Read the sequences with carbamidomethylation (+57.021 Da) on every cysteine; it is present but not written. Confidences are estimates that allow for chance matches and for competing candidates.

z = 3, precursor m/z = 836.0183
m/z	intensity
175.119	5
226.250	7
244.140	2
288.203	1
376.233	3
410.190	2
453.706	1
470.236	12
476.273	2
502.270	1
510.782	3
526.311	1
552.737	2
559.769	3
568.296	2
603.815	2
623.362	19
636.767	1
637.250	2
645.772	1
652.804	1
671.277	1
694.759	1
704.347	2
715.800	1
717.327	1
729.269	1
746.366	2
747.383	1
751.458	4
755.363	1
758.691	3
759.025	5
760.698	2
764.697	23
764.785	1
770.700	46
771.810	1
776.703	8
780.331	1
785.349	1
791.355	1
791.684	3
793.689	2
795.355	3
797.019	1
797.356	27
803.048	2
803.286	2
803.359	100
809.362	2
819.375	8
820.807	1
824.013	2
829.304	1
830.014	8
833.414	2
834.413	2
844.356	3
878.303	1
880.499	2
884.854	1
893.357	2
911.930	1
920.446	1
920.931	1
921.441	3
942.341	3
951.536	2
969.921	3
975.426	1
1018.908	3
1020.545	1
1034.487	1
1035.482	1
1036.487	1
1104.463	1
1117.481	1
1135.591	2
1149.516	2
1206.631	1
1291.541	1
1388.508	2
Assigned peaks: 803.359 -> prec-H3PO4+++ | 623.362 -> y5 | 470.236 -> b4 | 819.375 -> b7 | 830.014 -> prec-H2O+++ | 175.119 -> y1 | 751.458 -> y6 | 510.782 -> y9-H3PO4++ | 969.921 -> y17-H3PO4++ | 559.769 -> y9++ | 795.355 -> y14-H3PO4++ | 376.233 -> y6++ | 942.341 -> b16++ | 1018.908 -> y17++ | 410.190 -> b7++ | 880.499 -> y7 | 893.357 -> b16-H3PO4++ | 704.347 -> b6 | 568.296 -> y10-H3PO4++ | 552.737 -> b10-H3PO4++ | 1388.508 -> b12 | 244.140 -> b2 | 476.273 -> y8++ | 951.536 -> y8 | 1135.591 -> y10-H3PO4 | 603.815 -> y11-H3PO4++ | 637.250 -> b11++ | 829.304 -> b15-H3PO4++ | 694.759 -> b12++ | 1104.463 -> b10-H3PO4 | 1117.481 -> b20-H3PO4++ | 975.426 -> b9-H3PO4 | 288.203 -> y2 | 652.804 -> y11++ | 453.706 -> b8++ | 878.303 -> b15++ | 764.785 -> b14-H3PO4++ | 645.772 -> b12-H3PO4++ | 729.269 -> b13-H3PO4++ | 526.311 -> y4 | 717.327 -> y12++ | 1206.631 -> y11-H3PO4
Top candidate: RSPEPHDSS(ph)EADS(ph)AEKPTHIR, probability 80%; alternatively RSPEPHDS(ph)SEADS(ph)AEKPTHIR, probability 20%
Same sequence; the site is what is uncertain.
Observed mass: 2505.033 Da

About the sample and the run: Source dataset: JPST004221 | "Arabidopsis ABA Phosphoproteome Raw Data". Sampled organism(s): Arabidopsis thaliana. Sample details: strain: Col-0; genotype: wild type; material: shoot; treatment: abscisic acid (ABA); dose: 50 µM; time: 90 min; extract: phosphopeptide enrichment (HAMMOC). Protein cleavage by trypsin. Instrument: Q Exactive; fragmentation: HCD.